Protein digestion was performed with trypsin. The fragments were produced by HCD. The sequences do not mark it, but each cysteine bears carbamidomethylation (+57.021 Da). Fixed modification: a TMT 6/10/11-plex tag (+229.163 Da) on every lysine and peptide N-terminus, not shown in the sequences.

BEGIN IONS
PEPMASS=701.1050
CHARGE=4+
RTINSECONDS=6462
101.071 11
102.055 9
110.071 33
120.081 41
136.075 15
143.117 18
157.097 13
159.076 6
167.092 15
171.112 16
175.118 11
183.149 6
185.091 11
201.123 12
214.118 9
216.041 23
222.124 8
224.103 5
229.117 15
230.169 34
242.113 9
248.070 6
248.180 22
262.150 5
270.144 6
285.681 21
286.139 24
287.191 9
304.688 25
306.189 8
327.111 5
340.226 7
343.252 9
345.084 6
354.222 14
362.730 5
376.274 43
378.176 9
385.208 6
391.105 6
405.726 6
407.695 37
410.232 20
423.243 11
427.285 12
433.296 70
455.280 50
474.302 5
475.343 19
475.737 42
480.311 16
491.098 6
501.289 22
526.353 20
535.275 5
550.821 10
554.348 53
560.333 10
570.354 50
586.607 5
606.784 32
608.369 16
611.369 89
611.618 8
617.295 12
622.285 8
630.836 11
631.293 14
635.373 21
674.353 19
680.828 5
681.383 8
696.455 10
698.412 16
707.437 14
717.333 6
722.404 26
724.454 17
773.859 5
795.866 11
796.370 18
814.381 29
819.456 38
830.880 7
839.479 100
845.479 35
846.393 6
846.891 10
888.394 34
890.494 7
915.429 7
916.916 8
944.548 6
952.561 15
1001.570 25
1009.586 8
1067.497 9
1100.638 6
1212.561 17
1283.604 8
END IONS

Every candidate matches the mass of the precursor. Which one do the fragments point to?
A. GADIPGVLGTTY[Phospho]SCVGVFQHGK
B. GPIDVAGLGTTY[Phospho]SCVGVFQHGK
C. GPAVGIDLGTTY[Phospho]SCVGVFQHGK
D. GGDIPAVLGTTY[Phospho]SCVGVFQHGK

Chosen: C (GPAVGIDLGTTY[Phospho]SCVGVFQHGK).

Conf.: very likely
Assigned peaks:
* 101.07 = imm Q
* 110.07 = imm H
* 120.08 = imm F
* 136.08 = imm Y
* 143.12 = internal AV-CO
* 157.10 = internal VG
* 159.08 = internal GT
* 171.11 = internal AV
* 201.12 = internal ID-CO
* 216.04 = imm Y(ph)
* 229.12 = internal ID
* 230.17 = intact tag
* 248.07 = internal SC
* 285.68 = y3(2+)
* 286.14 = internal GID
* 287.19 = b1
* 345.08 = internal TY[Phospho]
* 376.27 = y1
* 385.21 = internal VGID
* 423.24 = y5(2+)
* 427.29 = a3
* 433.30 = y2
* 455.28 = b3
* 491.10 = internal Y[Phospho]SC
* 501.29 = y7(2+)
* 526.35 = a4
* 550.82 = y8(2+)
* 554.35 = b4
* 570.35 = y3
* 611.37 = b5
* 630.84 = y9(2+)
* 674.35 = y10(2+)
* 681.38 = y4-NH3
* 696.46 = a6
* 698.41 = y4
* 724.45 = b6
* 795.87 = y11(2+)
* 796.37 = y11(2+) 13C
* 839.48 = b7
* 845.48 = y5
* 846.39 = y12(2+)
* 846.89 = y12(2+) 13C
* 888.39 = y13-NH3(2+)
* 916.92 = y14-NH3(2+)
* 944.55 = y6
* 952.56 = b8
* 1001.57 = y7
* 1009.59 = b9
* 1100.64 = y8